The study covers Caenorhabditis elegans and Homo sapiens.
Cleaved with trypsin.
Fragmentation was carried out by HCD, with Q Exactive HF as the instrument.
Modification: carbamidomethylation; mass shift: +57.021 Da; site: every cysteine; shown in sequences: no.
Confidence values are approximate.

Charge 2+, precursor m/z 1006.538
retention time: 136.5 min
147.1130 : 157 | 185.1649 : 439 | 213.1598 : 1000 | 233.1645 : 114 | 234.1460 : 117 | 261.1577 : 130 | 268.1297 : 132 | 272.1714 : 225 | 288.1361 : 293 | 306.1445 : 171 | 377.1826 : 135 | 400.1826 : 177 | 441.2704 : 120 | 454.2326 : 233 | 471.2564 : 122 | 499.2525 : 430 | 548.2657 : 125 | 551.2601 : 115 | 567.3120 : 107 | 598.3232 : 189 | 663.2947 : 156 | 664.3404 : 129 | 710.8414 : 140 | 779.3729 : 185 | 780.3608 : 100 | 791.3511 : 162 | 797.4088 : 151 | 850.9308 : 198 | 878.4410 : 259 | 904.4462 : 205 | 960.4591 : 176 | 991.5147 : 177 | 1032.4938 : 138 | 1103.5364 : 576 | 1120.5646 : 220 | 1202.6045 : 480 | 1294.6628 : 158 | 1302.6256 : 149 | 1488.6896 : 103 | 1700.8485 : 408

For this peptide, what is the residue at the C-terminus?
K, lysine.

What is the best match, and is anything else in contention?
1. VLVPSTNVVAQLQDDATNK (confident)

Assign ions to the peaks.
m/z 213.1598: b2
m/z 1103.5364: y10
m/z 1202.6045: y11
m/z 185.1649: a2
m/z 499.2525: int(PSTNV)
m/z 1700.8485: y16
m/z 904.4462: y8
m/z 850.9308: y16++
m/z 598.3232: int(PSTNVV)
m/z 400.1826: int(PSTN)
m/z 791.3511: y7
m/z 147.1130: y1
m/z 663.2947: y6
m/z 1032.4938: y9
m/z 261.1577: y2
m/z 548.2657: y5

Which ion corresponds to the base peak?
Ion: b2. m/z: 213.1598. Corresponds to the first 2 residues (VL), charge 1+.

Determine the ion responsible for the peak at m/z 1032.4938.
The ion observed at m/z 1032.4938 is y9. It represents the last 9 residues (QLQDDATNK), charge 1+.

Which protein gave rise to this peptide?
Pre-RNA processing 21 (prp-21, G5ECL3, Caenorhabditis elegans), residues 186 to 204.